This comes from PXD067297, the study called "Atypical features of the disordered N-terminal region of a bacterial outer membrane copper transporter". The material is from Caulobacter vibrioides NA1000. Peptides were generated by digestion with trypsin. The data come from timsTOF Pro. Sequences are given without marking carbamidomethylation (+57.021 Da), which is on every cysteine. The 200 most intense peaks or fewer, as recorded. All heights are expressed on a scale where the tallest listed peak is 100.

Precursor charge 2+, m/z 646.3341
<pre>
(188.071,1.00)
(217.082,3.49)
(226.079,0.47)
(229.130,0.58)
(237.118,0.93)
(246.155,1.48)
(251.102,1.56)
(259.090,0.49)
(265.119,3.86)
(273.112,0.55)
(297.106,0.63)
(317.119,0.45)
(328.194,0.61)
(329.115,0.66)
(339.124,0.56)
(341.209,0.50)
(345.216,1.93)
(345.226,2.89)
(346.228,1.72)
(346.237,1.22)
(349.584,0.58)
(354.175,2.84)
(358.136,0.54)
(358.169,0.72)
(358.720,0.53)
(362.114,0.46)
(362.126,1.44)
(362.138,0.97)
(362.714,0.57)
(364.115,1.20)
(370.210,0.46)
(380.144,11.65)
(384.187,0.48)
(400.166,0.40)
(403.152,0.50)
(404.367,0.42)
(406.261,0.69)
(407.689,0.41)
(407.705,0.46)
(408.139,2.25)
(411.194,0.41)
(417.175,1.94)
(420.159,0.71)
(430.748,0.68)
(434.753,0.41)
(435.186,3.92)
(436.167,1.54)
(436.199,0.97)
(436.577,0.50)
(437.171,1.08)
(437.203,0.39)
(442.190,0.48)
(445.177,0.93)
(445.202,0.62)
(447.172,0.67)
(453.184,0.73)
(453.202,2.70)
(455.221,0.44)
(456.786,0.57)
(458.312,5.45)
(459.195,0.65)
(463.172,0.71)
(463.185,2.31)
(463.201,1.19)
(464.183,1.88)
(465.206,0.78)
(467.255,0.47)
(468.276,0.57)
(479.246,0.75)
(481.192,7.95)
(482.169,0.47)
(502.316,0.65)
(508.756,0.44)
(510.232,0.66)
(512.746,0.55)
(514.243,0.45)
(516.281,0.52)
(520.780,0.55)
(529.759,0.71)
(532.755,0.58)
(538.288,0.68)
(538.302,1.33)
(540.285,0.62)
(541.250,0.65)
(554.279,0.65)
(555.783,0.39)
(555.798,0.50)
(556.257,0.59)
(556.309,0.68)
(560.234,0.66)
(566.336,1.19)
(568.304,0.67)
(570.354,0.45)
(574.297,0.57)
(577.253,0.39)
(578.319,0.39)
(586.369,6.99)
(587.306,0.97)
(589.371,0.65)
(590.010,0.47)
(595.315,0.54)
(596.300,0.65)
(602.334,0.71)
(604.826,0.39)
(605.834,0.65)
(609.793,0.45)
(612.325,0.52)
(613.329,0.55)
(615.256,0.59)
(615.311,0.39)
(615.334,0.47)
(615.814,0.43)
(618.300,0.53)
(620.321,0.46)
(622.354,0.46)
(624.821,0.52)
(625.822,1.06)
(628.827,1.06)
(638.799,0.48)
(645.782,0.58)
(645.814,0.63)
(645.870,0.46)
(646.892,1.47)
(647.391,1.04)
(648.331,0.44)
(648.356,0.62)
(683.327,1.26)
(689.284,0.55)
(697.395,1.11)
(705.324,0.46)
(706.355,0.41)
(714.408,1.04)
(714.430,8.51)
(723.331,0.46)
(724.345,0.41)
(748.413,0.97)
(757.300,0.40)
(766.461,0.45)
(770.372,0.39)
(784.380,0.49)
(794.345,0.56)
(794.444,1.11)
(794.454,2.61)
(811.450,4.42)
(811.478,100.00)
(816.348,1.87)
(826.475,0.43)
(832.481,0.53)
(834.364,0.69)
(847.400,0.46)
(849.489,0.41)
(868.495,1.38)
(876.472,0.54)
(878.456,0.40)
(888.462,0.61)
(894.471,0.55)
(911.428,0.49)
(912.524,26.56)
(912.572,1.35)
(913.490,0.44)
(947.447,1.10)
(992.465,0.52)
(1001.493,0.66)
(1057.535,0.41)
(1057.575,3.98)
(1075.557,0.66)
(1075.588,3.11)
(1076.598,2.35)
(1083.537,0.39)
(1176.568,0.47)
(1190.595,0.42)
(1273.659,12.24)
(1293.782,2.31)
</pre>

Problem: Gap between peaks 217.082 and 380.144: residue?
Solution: A gap of 163.062 fits tyrosine (Y), residue mass 163.063.

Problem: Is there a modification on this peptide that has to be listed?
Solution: None to report.

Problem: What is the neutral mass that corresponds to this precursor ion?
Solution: Using (m/z − 1.00728) × 2, the mass is 1290.654 Da.

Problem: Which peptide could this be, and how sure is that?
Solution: TDYTPQQIVAR (prob. 0.99)

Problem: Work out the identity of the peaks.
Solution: 811.478 y7; 912.524 y8; 380.144 b3; 714.430 y6; 481.192 b4; 586.369 y5; 458.312 y4; 1057.575 y9-H2O; 265.119 internal-YT; 217.082 b2; 1075.588 y9; 345.226 y3; 354.175 internal-PQQ; 794.454 y7-NH3; 1076.598 y9 isotope; 463.185 b4-H2O; 816.348 b7-H2O; 246.155 y2; 538.302 y9 2+; 697.395 y6-NH3; 947.447 b8; 362.138 b3-H2O; 587.306 y10-NH3 2+; 834.364 b7; 560.234 b5-H2O; 328.194 y3-NH3; 229.130 y2-NH3; 689.284 b6-NH3; 370.210 internal-QQI; 1190.595 y10

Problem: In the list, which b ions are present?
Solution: b2, b3, b4, b7 and b8.